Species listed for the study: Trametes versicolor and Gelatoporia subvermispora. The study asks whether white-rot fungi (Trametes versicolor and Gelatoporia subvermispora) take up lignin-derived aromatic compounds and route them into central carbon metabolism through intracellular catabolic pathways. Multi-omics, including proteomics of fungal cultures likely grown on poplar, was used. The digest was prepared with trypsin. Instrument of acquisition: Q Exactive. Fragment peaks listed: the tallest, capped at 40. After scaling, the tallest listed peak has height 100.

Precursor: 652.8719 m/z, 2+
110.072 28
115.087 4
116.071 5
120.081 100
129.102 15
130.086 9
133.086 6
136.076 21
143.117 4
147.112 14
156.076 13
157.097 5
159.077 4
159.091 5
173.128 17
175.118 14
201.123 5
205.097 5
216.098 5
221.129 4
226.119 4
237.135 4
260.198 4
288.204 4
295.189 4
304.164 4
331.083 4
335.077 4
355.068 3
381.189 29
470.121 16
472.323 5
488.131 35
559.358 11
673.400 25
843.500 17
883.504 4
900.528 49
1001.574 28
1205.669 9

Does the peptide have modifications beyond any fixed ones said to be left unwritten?
None.

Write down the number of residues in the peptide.
13 amino acid residues.

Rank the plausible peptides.
VGFTGGINSAILR
Estimated confidence: 99%

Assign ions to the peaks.
F immonium at 120.081; a2 at 129.102; b2 at 157.097; internal TG at 159.077; y1 at 175.118; internal GF at 205.097; internal TGG at 216.098; y2 at 288.204; b3 at 304.164; y4 at 472.323; y5 at 559.358; y6 at 673.400; y8 at 843.500; y9-NH3 at 883.504; y9 at 900.528; y10 at 1001.574; y12 at 1205.669

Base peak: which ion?
The ion F immonium gives the peak at m/z 120.081; it corresponds to the immonium ion of phenylalanine.

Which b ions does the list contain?
b2 and b3.

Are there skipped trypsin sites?
It has none.